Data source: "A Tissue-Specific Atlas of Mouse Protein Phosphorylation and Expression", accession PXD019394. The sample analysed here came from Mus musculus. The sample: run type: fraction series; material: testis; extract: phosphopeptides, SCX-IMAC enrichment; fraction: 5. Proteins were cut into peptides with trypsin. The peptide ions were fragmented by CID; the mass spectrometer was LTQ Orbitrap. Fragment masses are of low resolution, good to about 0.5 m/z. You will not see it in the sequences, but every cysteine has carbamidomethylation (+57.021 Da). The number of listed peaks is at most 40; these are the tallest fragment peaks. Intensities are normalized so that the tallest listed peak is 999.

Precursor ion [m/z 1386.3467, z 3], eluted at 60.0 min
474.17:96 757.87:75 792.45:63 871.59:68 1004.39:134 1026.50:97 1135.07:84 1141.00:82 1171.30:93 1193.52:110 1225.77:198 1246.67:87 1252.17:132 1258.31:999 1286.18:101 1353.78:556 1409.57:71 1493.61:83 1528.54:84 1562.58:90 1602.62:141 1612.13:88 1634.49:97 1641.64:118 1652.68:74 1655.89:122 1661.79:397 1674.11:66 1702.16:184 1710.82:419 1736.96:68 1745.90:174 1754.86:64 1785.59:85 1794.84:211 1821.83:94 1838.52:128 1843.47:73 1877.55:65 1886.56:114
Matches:
1. LAEAPSPAPTPSPTPLEDFGLQTSAS(ph)PGRLSPDFVEELR, 0.45
2. LAEAPSPAPTPSPTPLEDFGLQTSASPGRLS(ph)PDFVEELR, 0.20
3. LAEAPSPAPTPSPTPLEDFGLQTS(ph)ASPGRLSPDFVEELR, 0.15
Precursor neutral mass: 4156.018 Da
Matched peaks (best match):
* 1258.31 = y35+++
* 1353.78 = parent-H3PO4+++
* 1710.82 = y31++
* 1794.84 = y33++
* 1702.16 = y31-H2O++ or y31-NH3++
* 1745.90 = y33-H3PO4++
* 1004.39 = y8
* 1838.52 = y34++
* 1886.56 = b37-H3PO4++
* 1193.52 = y21++ or y34-H3PO4+++
* 1634.49 = b33-H3PO4++
* 1821.83 = y16-H2O or b36-H3PO4++
* 1612.13 = y29++
* 1135.07 = y31-H2O+++
* 1528.54 = b31-H3PO4++
* 1141.00 = y31+++
* 757.87 = y13++
* 1674.11 = b33-H2O++
* 1754.86 = b18-NH3